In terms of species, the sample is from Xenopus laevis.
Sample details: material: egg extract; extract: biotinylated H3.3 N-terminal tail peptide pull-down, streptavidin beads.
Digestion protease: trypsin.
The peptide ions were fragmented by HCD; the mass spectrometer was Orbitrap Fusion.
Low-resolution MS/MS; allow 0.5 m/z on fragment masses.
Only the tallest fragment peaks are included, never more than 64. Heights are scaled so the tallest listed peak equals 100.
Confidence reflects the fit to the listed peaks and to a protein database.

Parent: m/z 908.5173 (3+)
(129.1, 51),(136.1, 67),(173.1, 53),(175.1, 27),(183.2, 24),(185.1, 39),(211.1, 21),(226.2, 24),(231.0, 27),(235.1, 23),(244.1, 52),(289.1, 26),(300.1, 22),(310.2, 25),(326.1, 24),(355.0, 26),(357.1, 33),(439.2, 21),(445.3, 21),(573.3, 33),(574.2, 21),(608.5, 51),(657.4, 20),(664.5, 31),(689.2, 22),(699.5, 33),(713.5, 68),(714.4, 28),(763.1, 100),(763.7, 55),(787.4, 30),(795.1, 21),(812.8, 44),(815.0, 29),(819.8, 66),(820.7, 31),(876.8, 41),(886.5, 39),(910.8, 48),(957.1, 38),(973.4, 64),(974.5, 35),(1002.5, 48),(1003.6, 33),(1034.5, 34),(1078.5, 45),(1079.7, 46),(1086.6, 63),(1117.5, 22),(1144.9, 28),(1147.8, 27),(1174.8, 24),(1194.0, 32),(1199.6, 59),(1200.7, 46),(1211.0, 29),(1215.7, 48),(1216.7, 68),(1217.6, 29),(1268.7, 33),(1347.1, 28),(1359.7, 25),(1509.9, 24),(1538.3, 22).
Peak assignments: y1 175.1, y2 289.1, y4 573.3, b11^2 608.5, b13^2 713.5, b14^2 763.1, b21^3 763.7, y6 787.4, b22^3 812.8, b15^2 819.8, y7 886.5, y8 973.4, y8 M+1 974.5, b10 1078.5, y9 1086.6, b21^2 1144.9, y10 1199.6, y10 M+1 1200.7, b11 1215.7
Hits:
#1 PELAVDRVVVHPLVLLSVVDHFNR, probability 98%
Mods: none; Theoretical neutral mass: 2722.5283 Da; Mass error: +0.7 ppm; Bond coverage: 12 of 23; Neutral mass: 2722.530 Da